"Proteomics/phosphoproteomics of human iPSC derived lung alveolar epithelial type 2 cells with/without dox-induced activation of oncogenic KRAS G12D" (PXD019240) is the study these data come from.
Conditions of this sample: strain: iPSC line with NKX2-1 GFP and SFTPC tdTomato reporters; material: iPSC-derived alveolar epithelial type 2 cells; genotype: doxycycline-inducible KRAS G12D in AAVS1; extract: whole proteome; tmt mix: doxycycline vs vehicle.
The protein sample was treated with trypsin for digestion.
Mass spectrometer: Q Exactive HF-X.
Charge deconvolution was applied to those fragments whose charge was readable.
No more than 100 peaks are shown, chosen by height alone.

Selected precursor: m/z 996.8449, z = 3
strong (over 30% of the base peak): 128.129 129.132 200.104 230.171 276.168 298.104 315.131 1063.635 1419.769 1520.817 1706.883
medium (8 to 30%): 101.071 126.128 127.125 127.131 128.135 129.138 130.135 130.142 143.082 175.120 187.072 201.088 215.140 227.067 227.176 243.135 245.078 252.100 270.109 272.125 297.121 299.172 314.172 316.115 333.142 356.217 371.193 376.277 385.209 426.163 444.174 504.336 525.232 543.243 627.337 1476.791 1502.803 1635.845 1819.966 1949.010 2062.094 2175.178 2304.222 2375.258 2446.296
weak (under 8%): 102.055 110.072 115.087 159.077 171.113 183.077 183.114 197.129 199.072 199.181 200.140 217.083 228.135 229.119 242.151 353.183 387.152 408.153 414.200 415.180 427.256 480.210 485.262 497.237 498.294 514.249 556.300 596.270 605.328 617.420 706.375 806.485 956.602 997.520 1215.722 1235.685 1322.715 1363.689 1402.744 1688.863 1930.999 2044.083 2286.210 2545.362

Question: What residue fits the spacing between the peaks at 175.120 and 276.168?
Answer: The observed gap, 101.048, agrees with the residue mass of threonine (T), 101.048.

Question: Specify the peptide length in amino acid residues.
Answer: 26 residues in total.

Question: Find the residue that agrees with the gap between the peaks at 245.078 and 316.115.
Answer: It works out to 71.037, which fits alanine (A) (residue mass 71.037).

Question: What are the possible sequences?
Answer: {"EDAQVAAEILEIADTPSGDK(tmt)TSLETR": "very strong, 99%"}

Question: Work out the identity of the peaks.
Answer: 101.07 [Q immonium], 102.06 [a1+], 115.09 [int(AA-CO)], 126.13 [reporter ion], 127.13 [reporter ion], 127.13 [reporter ion], 128.13 [reporter ion], 128.14 [reporter ion], 129.13 [reporter ion], 129.14 [reporter ion], 130.14 [reporter ion], 130.14 [reporter ion], 143.08 [int(AA)], 159.08 [int(DA-CO)], 171.11 [int(VA)], 175.12 [y1+], 183.08 [int(AE-H2O)], 187.07 [int(DA)], 199.18 [int(IL-CO)], 200.10 [int(AQ)], 200.14 [int(QV-CO)], 201.09 [int(AE)], 215.14 [int(EI-CO)], 217.08 [a2+], 227.07 [b2-H2O+], 227.18 [int(IL)], 228.14 [int(QV)], 230.17 [whole tag], 242.15 [int(VAA)], 243.14 [int(EI)], 245.08 [b2+], 272.13 [int(AAE)], 276.17 [y2+], 298.10 [b3-H2O+], 299.17 [int(AQV)], 314.17 [int(AEI)], 315.13 [int(DAQ)], 316.12 [b3+], 356.22 [int(EIL)], 371.19 [int(VAAE)], 385.21 [int(AAEI)], 414.20 [int(DAQV)], 426.16 [b4-H2O+], 427.26 [int(AEIL)], 444.17 [b4+], 485.26 [int(EILE)], 525.23 [b5-H2O+], 543.24 [b5+], 596.27 [b6-H2O+], 605.33 [y5+], 706.38 [y6+], 1063.64 [y7+], 1235.69 [y9+], 1322.72 [y10+], 1402.74 [y11-NH3+], 1419.77 [y11+], 1502.80 [y12-H2O+], 1520.82 [y12+], 1635.85 [y13+], 1688.86 [y14-H2O+], 1706.88 [y14+], 1819.97 [y15+], 1931.00 [y16-H2O+], 1949.01 [y16+], 2044.08 [y17-H2O+], 2062.09 [y17+], 2175.18 [y18+], 2286.21 [y19-H2O+], 2304.22 [y19+], 2375.26 [y20+], 2446.30 [y21+], 2545.36 [y22+]

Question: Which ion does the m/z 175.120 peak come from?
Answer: Ion: y1+. m/z: 175.120. Corresponds to the last residue (R), charge 1+.

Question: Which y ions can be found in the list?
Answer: y1, y2, y5, y6, y7, y9, y10, y11, y12, y13, y14, y15, y16, y17, y18, y19, y20, y21 and y22.